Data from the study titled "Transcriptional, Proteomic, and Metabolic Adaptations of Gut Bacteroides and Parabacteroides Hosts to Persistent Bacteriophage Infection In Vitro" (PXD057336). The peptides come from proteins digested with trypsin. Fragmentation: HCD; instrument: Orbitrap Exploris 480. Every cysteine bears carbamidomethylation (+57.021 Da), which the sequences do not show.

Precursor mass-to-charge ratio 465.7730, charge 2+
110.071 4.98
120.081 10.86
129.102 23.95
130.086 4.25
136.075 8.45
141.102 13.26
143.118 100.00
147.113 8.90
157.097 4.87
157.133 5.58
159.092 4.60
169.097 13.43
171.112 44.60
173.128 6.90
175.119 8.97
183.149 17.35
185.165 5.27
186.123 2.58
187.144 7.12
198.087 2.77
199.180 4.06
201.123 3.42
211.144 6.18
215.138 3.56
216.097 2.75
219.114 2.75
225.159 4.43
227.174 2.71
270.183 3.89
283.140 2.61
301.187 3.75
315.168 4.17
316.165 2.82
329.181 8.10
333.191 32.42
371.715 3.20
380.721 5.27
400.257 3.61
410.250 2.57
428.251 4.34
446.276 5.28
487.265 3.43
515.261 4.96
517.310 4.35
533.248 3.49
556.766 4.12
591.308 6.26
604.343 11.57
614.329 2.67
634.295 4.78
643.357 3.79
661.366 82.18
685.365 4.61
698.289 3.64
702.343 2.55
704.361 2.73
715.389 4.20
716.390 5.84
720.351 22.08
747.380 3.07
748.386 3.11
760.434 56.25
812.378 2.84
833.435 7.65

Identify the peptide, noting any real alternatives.
GLVGSAIWK
Estimated confidence: 99%

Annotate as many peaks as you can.
- 143.118: a2
- 661.366: y6
- 760.434: y7
- 171.112: b2
- 333.191: y2
- 129.102: y1-H2O
- 604.343: y5
- 147.113: y1
- 329.181: int(GSAI)
- 446.276: y3
- 380.721: y7++
- 157.097: int(VG)
- 159.092: imm(W)
- 517.310: y4
- 130.086: y1-NH3
- 315.168: int(VGSA)
- 270.183: b3
- 643.357: y6-H2O
- 371.715: y7-H2O++
- 316.165: y2-NH3
- 198.087: int(GSA-H2O)
- 216.097: int(GSA)

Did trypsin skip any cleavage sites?
No missed sites.

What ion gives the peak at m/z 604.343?
At m/z 604.343 the ion is y5, which denotes the last 5 residues (SAIWK), charge 1+.

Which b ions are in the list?
b2 and b3.